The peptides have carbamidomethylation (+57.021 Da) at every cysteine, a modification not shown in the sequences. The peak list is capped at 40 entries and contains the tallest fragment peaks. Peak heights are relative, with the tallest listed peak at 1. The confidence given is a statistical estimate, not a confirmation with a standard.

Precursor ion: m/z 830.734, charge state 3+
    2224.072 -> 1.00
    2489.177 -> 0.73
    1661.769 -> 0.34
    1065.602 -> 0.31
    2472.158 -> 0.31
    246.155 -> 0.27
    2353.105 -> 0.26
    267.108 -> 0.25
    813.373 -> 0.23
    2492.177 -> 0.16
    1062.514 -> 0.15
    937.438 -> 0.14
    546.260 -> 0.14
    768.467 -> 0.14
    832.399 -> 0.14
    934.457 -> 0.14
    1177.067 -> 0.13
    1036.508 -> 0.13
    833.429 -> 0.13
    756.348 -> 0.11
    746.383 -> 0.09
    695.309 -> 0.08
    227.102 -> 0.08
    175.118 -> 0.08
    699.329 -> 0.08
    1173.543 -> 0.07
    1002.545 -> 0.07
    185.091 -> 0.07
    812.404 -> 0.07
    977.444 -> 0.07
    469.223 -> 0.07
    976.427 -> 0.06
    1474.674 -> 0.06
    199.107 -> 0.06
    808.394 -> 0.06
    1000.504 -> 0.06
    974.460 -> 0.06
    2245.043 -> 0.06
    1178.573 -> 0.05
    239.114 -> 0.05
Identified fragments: 175.118 y1 +R, 246.155 y2 +A, 546.260 y5 +GQD, 746.383 y7 +SL, 934.457 y9 +ST, 1062.514 y10 +Q, 2224.072 y20, 2353.105 y21 +E, 1177.067 y21^2, 267.108 b2 +HE, 695.309 b6, 808.394 b7 +L, 937.438 b8 +E, 469.223 b8^2, 1036.508 b9 +V, 2245.043 b20, 1173.543 y11-17, 813.373 b14-18^2, 239.114 a2
Assignment: HETAQQLEVLEQQSTSLGQDAR + a sodium ion in place of a proton (+21.982 Da) (site open)
How sure: high, 90%

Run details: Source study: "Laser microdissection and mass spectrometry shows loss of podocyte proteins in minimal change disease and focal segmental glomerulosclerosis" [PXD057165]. The sample originates from Homo sapiens. The sample: material: kidney glomeruli (laser-microdissected, FFPE biopsy); clinical group: membranous nephropathy. Digestion protease: trypsin. Acquisition was done on Q Exactive.